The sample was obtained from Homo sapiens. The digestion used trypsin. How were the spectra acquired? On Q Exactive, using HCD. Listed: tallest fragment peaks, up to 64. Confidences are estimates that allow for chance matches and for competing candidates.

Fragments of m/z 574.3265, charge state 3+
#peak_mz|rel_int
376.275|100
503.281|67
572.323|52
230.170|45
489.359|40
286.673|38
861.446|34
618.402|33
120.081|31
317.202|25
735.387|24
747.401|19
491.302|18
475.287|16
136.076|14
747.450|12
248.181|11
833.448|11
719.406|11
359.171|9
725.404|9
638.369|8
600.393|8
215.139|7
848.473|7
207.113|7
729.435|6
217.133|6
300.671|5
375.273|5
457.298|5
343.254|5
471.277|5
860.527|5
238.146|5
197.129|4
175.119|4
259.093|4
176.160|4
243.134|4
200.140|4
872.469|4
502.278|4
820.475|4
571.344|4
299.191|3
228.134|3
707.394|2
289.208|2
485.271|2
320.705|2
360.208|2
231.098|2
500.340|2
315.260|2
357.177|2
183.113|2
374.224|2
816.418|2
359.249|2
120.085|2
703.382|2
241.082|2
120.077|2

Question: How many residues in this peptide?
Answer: 10 residues long.

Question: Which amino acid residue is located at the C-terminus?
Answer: K, lysine.

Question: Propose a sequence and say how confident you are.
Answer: [TMT6plex]-SWPFNLEEIK[TMT6plex]
Certainty: 99%

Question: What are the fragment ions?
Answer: 120.081: Imm-F, 200.140: NL-CO internal, 215.139: LE-CO internal, 228.134: NL internal, 230.170: whole tag, 231.098: EE-CO internal, 241.082: EE-H2O internal, 243.134: LE internal, 259.093: EE internal, 289.208: a1, 317.202: b1, 357.177: NLE internal, 359.171: PFN internal, 359.249: y1-NH3, 374.224: y4^2, 376.275: y1, 475.287: a2, 485.271: b2-H2O, 489.359: y2, 503.281: b2, 600.393: y3-H2O, 618.402: y3, 719.406: a4, 729.435: y4-H2O, 747.401: b4, 747.450: y4, 833.448: a5, 860.527: y5, 861.446: b5

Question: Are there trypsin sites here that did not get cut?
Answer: No site was missed.

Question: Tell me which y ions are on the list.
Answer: y1, y2, y3, y4 and y5.

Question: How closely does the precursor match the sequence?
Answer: The deviation from the calculated m/z of 574.3273 is -1.4 ppm.

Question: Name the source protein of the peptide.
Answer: Ribonuclease T2 (RNASET2, O00584), residues 78 to 87.